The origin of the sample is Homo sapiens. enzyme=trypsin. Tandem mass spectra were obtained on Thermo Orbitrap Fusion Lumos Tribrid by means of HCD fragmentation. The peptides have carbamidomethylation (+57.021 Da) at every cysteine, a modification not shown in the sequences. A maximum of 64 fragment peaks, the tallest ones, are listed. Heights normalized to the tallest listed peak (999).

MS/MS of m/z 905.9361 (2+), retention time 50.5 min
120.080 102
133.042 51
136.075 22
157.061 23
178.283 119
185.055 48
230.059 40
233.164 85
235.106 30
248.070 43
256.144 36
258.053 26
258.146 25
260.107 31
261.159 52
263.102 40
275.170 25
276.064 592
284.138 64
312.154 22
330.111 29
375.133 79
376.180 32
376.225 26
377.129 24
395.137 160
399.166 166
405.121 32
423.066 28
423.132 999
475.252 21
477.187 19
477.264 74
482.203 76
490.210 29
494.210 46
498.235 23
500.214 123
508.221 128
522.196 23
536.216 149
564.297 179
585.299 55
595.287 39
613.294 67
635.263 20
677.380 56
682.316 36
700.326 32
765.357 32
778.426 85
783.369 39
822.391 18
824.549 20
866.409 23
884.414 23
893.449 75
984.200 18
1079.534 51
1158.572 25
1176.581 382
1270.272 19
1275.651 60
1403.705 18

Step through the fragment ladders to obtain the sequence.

The precursor appears at m/z 905.9361 with charge 2+; its neutral mass is 1809.858 Da.

The y ions, taken from the C-terminus, build up from water plus a proton (19.018):
y2 275.170: +256.152 = possibly K + Q (order not shown)
y4 477.264: +202.094 = possibly A + M, or T + T (order not shown)
y5 564.297: +87.033 = S
y6 677.380: +113.083 = L/I
y7 778.426: +101.046 = T
y8 893.449: +115.023 = D
y9 1079.534: +186.085 = W
y10 1176.581: +97.047 = P
y11 1275.651: +99.070 = V
From the final y ion to the whole peptide (MH+): 535.21 = a gap that this step does not resolve

Take a proton (1.007) as the start and read the b series from the N-terminus:
b2 276.064: +275.057 = possibly C(+57.02) + D (order not shown)
b3 423.132: +147.068 = F
b4 536.216: +113.084 = L/I

The steps fix (275.057 Da)FLVPWDTLS(202.094 Da)(256.152 Da), where a mass stands for residues that they leave open. I and L are not distinguished.

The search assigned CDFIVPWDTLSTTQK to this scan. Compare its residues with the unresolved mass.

275.057: C[Carbamidomethyl]D, 275.058 by calculation
202.094: TT, 202.095 by calculation
256.152: QK, 256.154 by calculation
The whole peptide comes to 1809.861 Da, against 1809.858 measured.

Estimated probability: 0.99
Assignments: [(423.132, "b3"), (276.064, "b2"), (1176.581, "y10"), (564.297, "y5"), (399.166, "internal-PWD"), (395.137, "a3"), (536.216, "b4"), (508.221, "a4"), (500.214, "internal-PWDT"), (120.080, "imm(F)"), (233.164, "internal-FI-CO"), (778.426, "y7"), (893.449, "y8"), (477.264, "y4"), (613.294, "internal-PWDTL"), (284.138, "internal-PW"), (1275.651, "y11"), (677.380, "y6"), (261.159, "internal-FI"), (133.042, "a1"), (1079.534, "y9"), (248.070, "a2"), (263.102, "internal-DF"), (256.144, "internal-PW-CO"), (405.121, "b3-H2O"), (700.326, "internal-PWDTLS"), (235.106, "internal-DF-CO"), (258.053, "b2-H2O"), (258.146, "y2-NH3"), (275.170, "y2"), (1158.572, "y10-H2O"), (498.235, "internal-VPWD"), (475.252, "internal-DFIV")]